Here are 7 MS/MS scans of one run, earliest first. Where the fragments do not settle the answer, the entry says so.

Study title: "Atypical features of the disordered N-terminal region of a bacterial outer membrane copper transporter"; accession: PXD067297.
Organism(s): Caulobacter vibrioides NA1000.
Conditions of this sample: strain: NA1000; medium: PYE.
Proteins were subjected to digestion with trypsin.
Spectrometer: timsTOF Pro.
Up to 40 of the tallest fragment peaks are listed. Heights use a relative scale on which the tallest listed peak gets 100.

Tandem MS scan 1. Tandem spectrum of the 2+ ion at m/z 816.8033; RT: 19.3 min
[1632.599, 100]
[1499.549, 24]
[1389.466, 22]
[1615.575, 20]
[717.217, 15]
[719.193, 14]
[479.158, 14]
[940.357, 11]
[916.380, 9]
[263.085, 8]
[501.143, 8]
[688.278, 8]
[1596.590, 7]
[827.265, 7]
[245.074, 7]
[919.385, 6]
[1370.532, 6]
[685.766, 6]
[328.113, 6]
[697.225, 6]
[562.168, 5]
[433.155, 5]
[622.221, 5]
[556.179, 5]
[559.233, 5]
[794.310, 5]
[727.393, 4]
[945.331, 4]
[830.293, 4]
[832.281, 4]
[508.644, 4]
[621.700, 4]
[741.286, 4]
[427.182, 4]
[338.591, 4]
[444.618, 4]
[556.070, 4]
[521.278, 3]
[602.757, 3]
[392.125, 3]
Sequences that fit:
1. LESDNEDLSESEED with a sodium ion in place of a proton (+21.982 Da); the site is not settled	probable
Fragment annotation:
y2-H2O: 245.074
y2: 263.085
y3: 392.125
b4-H2O: 427.182
y4: 479.158
b5: 559.233
b6: 688.278
y6: 717.217
y7: 830.293
b8: 916.380
y8: 945.331
b12: 1370.532
b13: 1499.549

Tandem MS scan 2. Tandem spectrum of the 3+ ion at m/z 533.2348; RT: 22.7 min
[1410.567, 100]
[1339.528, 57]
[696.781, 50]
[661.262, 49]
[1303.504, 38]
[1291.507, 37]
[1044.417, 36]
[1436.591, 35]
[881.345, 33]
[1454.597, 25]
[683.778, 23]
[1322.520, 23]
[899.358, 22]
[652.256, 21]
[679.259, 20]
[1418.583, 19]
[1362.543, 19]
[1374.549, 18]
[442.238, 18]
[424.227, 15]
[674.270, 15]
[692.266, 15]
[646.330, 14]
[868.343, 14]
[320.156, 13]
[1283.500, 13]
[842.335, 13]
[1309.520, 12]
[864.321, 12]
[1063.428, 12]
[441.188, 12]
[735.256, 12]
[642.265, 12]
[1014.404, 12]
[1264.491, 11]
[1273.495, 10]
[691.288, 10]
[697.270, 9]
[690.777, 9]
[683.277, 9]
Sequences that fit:
1. VAGGYYTTDGFSAHK and an aluminium ion in place of three protons (+23.958 Da), position not fixed by the fragments	uncertain
Fragment annotation:
y4-H2O: 424.227
y4: 442.238
y6: 646.330
y8-H2O: 868.343
y13-NH3: 1410.567

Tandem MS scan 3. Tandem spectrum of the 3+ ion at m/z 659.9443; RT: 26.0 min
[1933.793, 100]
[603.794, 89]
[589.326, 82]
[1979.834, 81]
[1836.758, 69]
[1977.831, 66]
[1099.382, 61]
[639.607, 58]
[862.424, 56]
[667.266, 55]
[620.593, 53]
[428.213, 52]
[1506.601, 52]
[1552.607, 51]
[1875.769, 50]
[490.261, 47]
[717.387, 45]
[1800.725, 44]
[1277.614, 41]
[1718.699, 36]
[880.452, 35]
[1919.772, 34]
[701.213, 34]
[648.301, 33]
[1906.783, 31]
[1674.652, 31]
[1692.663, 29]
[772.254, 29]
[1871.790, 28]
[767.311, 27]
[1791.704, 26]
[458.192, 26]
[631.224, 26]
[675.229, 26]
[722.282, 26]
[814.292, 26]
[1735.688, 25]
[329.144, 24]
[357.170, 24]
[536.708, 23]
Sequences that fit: no peptide assigned

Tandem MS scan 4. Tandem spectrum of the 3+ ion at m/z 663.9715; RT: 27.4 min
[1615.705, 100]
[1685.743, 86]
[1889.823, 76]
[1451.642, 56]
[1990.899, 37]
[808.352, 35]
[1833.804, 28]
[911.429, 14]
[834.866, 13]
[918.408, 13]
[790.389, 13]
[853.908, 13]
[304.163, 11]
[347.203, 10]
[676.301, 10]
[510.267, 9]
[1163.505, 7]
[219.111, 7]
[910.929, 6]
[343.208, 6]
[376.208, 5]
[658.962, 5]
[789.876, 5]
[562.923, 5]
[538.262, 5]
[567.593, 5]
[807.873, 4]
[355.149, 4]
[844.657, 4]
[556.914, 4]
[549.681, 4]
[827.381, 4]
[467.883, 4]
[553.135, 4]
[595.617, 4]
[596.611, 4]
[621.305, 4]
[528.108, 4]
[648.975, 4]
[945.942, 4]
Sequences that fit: none found

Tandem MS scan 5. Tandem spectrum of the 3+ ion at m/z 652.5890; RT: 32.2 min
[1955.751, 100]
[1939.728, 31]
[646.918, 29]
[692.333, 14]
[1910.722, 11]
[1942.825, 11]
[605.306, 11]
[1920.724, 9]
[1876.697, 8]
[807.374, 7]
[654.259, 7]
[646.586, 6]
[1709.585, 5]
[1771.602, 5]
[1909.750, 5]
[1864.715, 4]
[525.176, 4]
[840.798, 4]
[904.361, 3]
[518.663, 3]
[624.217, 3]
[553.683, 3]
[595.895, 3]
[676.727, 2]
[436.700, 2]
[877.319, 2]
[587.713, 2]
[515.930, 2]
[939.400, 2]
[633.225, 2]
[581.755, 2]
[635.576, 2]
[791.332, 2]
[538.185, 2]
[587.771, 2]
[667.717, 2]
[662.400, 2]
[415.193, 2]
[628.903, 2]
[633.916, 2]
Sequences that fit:
1. GKNDFDGFNTDSPEFGR with an iron(III) ion in place of three protons (+52.911 Da) (unlocalised)	uncertain
Fragment annotation:
b4: 415.193
y5: 605.306
precursor-H2O+++: 646.586
precursor-NH3+++: 646.918
b12-NH3++: 667.717
y6: 692.333
y7: 807.374

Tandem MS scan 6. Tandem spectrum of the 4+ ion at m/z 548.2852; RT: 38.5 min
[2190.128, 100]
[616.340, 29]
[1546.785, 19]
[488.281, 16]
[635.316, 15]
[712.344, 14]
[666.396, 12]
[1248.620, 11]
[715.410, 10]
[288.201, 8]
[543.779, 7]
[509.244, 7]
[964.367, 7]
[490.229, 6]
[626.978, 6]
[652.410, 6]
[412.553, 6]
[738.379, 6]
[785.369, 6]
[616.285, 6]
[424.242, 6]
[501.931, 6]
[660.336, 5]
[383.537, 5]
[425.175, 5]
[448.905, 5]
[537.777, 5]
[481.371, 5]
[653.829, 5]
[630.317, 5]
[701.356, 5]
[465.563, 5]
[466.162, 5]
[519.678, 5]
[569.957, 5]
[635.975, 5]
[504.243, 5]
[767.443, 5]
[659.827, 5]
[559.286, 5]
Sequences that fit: unidentified

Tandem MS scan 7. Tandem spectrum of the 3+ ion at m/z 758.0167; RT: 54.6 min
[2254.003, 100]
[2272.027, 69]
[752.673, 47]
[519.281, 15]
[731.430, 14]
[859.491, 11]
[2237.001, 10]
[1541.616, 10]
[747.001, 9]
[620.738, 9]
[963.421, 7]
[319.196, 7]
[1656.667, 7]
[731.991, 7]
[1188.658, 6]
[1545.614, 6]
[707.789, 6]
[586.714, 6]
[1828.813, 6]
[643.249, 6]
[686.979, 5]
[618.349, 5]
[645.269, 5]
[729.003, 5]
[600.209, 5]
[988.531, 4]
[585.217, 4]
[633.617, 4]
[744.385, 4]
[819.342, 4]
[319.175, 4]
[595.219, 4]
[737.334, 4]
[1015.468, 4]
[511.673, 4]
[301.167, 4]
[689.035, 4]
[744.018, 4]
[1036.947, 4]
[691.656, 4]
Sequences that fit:
1. QAFVMNPDQTVEQLVAETAK, carrying an iron(III) ion in place of three protons (+52.911 Da) at an undetermined site	uncertain
Fragment annotation:
y6-NH3++: 301.167
a3: 319.175
y3: 319.196
y5: 519.281
y6: 618.349
y7: 731.430
y8: 859.491
y17++: 963.421
y9: 988.531
y18++: 1036.947
y11: 1188.658
b13: 1541.616
precursor: 2272.027